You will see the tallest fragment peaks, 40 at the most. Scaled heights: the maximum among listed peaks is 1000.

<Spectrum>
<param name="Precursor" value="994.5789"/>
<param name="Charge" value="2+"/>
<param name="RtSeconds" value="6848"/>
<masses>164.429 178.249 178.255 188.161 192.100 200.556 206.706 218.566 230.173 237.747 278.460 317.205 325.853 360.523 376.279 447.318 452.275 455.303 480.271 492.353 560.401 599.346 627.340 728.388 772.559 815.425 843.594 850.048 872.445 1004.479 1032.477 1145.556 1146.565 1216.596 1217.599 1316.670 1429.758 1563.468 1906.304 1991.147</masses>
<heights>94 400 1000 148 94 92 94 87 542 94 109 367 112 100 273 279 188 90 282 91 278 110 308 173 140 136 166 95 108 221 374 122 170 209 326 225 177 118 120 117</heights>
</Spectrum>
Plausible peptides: {"[+229.1629]-SYFTSGC[+57.0215]IAVILAK[+229.1629]": "near certain"}
PTMs: a TMT 6/10/11-plex tag on the N-terminus, carbamidomethylation on C7 and a TMT 6/10/11-plex tag on K14; Calculated mass: 1987.1218 Da; Precursor error: +10.8 ppm; Share of listed intensity explained: 54%; Cleavages seen: 12 of 13; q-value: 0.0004; Organism: Desulfitobacterium hafniense; Order taken from the database: V10-I11
Fragment matches: 230.17 [cleaved tag] | 1032.48 [b(7)] | 317.21 [b(1)] | 627.34 [b(3)] | 480.27 [b(2)] | 447.32 [y(2)] | 560.40 [y(3)] | 376.28 [y(1)] | 1004.48 [a(7)] | 1216.60 [b(9)] | 452.28 [a(2)] | 728.39 [b(4)] | 1146.57 [b(8) M+1] | 843.59 [y(6)] | 772.56 [y(5)] | 815.43 [b(5)] | 1145.56 [b(8)] | 599.35 [a(3)] | 872.45 [b(6)]

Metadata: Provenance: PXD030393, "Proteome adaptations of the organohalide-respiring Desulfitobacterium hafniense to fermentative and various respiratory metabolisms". This sample is of Desulfitobacterium hafniense DCB-2 origin. Recorded for this sample: strain: DCB-2; material: cells; extract: OFF-Gel peptide fraction; fraction: 12. Protein cleavage by trypsin. Instrument: Orbitrap Fusion Lumos, HCD.